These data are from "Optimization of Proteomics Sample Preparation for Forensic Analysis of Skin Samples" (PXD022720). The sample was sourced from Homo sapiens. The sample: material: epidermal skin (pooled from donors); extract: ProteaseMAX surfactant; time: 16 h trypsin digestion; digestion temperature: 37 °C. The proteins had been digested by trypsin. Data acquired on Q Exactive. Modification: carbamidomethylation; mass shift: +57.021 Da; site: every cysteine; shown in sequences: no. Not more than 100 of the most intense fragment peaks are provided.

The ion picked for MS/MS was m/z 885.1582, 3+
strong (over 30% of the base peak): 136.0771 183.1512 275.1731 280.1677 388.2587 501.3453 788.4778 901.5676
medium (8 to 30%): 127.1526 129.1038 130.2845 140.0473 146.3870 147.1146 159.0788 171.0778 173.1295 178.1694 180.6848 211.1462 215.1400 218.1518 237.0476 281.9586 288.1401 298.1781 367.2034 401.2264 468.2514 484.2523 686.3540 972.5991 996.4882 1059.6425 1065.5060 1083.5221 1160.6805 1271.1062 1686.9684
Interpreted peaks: 147.1146 (y1 +K), 218.1518 (y2 +A), 275.1731 (y3 +G), 388.2587 (y4 +L), 501.3453 (y5 +L), 788.4778 (y8 +GMV), 901.5676 (y9 +L), 972.5991 (y10 +A), 1059.6425 (y11 +S), 1160.6805 (y12 +T), 686.3540 (b6), 996.4882 (b8 +FY), 1083.5221 (b9 +S), 129.1038 (y1-H2O), 1065.5060 (b9-H2O), 159.0788 (internal SA), 183.1512 (internal PI-CO), 211.1462 (internal PI), 215.1400 (internal IT), 280.1677 (internal SPI-H2O), 288.1401 (internal GMV), 298.1781 (internal SPI), 401.2264 (internal LGMV), 136.0771 (immonium Y)
Top candidate: SKENNIFYSPISITSALGMVLLGAK (almost certain)
PTMs: none
Theoretical neutral mass: 2652.4197 Da
Mass error: +12.5 ppm
Matched intensity: 78%
Backbone bonds with an ion: 13 of 24
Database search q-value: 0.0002
Precursor neutral mass: 2652.453 Da